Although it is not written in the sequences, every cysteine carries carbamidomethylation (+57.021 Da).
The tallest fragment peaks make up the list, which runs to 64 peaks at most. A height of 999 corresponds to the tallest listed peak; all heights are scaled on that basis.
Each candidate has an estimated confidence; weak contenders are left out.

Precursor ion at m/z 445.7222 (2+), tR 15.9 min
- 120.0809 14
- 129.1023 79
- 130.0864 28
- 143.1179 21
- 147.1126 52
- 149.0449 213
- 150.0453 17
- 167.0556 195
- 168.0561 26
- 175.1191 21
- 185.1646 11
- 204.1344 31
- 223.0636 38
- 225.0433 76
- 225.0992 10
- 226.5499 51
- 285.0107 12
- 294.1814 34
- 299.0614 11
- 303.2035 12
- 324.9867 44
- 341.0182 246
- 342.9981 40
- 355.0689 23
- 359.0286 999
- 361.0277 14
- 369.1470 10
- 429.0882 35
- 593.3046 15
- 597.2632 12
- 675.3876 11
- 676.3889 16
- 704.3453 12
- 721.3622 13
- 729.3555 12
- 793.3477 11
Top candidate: GSSHIDFK
Posterior probability: 90%
Competing matches: none in contention
PTMs: none
Elemental formula: C39H59N11O13
Theoretical neutral mass: 889.4294 Da
Precursor error: +0.5 ppm
Share of listed intensity explained: 10%
Bond coverage: 3 of 7
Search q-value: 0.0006
Order taken from the database: G1-H4, I5-D6
Labelled peaks:
147.1126: y1 +K
294.1814: y2 +F
369.1470: b4
597.2632: b6 +ID
129.1023: y1-H2O
130.0864: y1-NH3
729.3555: y6-NH3
120.0809: immonium F

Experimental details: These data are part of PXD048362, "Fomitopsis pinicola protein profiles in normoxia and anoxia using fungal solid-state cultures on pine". Sample species: Fomitopsis pinicola. Peptides were produced with trypsin as the protease. The data come from Orbitrap Exploris 480.